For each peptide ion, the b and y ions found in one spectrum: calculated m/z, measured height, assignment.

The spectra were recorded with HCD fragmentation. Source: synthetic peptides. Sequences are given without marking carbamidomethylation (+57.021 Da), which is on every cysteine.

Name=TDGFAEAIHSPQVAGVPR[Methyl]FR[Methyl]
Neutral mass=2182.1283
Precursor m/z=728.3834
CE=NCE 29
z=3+
|m/z|RA|assignment|
|:-:|:-:|:-:|
|1154.679|5|y10|
|1029.464|2|b10|
|984.034|12|y18²⁺|
|955.523|6|y17²⁺|
|942.432|7|b9|
|881.989|47|y16²⁺|
|846.471|42|y15²⁺|
|805.373|7|b8|
|781.949|54|y14²⁺|
|746.431|53|y13²⁺|
|692.289|15|b7|
|689.889|100|y12²⁺|
|621.359|45|y11²⁺|
|621.251|5|b6|
|603.373|2|y4|
|577.843|24|y10²⁺|
|492.209|9|b5|
|421.172|3|b4|
|274.103|15|b3|
|217.082|6|b2|
|189.135|2|y1|

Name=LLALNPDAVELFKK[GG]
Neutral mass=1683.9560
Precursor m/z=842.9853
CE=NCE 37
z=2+
|m/z|RA|assignment|
|:-:|:-:|:-:|
|1458.795|5|y12|
|1387.758|4|y11|
|1274.674|11|y10|
|1160.631|58|y9|
|1063.578|9|y8|
|948.551|18|y7|
|877.514|18|y6|
|778.446|25|y5|
|649.403|23|y4|
|580.819|10|y9²⁺|
|536.319|33|y3|
|525.340|3|b5|
|411.297|5|b4|
|389.251|43|y2|
|298.213|93|b3|
|261.156|5|y1|
|227.175|100|b2|

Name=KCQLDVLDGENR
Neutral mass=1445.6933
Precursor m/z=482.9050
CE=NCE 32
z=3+
|m/z|RA|assignment|
|:-:|:-:|:-:|
|857.455|1|b7|
|802.405|5|y7|
|744.371|46|b6|
|703.337|27|y6|
|645.302|51|b5|
|590.253|100|y5|
|530.276|8|b4|
|475.226|60|y4|
|418.204|5|y3|
|417.191|8|b3|
|352.172|2|y6²⁺|
|323.155|5|b5²⁺|
|289.162|18|y2|
|289.133|2|b2|
|175.119|8|y1|

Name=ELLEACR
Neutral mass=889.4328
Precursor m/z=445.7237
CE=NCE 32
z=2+
|m/z|RA|assignment|
|:-:|:-:|:-:|
|761.397|3|y6|
|648.313|78|y5|
|535.229|100|y4|
|406.187|79|y3|
|335.150|14|y2|
|324.660|3|y5²⁺|
|243.134|30|b2|
|175.119|17|y1|

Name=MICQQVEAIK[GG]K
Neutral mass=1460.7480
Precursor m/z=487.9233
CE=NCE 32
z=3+
|m/z|RA|assignment|
|:-:|:-:|:-:|
|929.541|8|y7|
|801.483|23|y6|
|760.348|13|b6|
|702.414|100|y5|
|661.280|57|b5|
|609.319|7|y9²⁺|
|573.372|80|y4|
|533.221|27|b4|
|502.335|38|y3|
|405.162|32|b3|
|401.245|2|y6²⁺|
|389.251|79|y2|
|287.190|3|y4²⁺|
|251.671|2|y3²⁺|
|245.132|17|b2|
|147.113|18|y1|

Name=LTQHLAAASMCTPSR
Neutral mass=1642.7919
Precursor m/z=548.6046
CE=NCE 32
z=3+
|m/z|RA|assignment|
|:-:|:-:|:-:|
|1024.524|2|b10|
|980.429|4|y9|
|909.392|6|y8|
|893.484|20|b9|
|838.355|23|y7|
|806.452|19|b8|
|751.323|24|y6|
|735.415|25|b7|
|664.378|17|b6|
|620.282|100|y5|
|593.341|16|b5|
|480.257|9|b4|
|460.251|44|y4|
|447.246|3|b9²⁺|
|376.165|6|y6²⁺|
|368.211|4|b7²⁺|
|359.204|52|y3|
|332.692|3|b6²⁺|
|310.645|8|y5²⁺|
|262.151|4|y2|
|215.139|4|b2|
|180.106|6|y3²⁺|
|175.119|15|y1|

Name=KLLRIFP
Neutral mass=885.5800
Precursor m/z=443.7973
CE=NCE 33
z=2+
|m/z|RA|assignment|
|:-:|:-:|:-:|
|771.524|21|b6|
|758.492|100|y6|
|645.408|82|y5|
|624.456|8|b5|
|532.324|9|y4|
|511.371|12|b4|
|386.266|9|b6²⁺|
|312.731|3|b5²⁺|
|263.139|13|y2|
|256.189|3|b4²⁺|
|242.186|4|b2|
|116.071|67|y1|

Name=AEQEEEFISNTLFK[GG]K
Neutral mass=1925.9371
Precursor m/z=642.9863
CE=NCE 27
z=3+
|m/z|RA|assignment|
|:-:|:-:|:-:|
|1469.763|3|y11|
|1340.721|3|y10|
|1278.548|3|b11|
|1211.678|7|y9|
|1064.610|16|y8|
|1063.458|3|b9|
|976.426|15|b8|
|951.526|100|y7|
|864.494|39|y6|
|863.936|24|y13²⁺|
|863.342|55|b7|
|799.907|12|y12²⁺|
|750.451|44|y5|
|735.385|6|y11²⁺|
|716.273|32|b6|
|670.864|5|y10²⁺|
|649.403|69|y4|
|606.343|7|y9²⁺|
|587.231|11|b5|
|536.319|94|y3|
|532.809|8|y8²⁺|
|476.267|10|y7²⁺|
|458.188|14|b4|
|432.751|3|y6²⁺|
|389.251|41|y2|
|375.729|4|y5²⁺|
|329.146|19|b3|
|325.205|3|y4²⁺|
|201.087|59|b2|
|147.113|2|y1|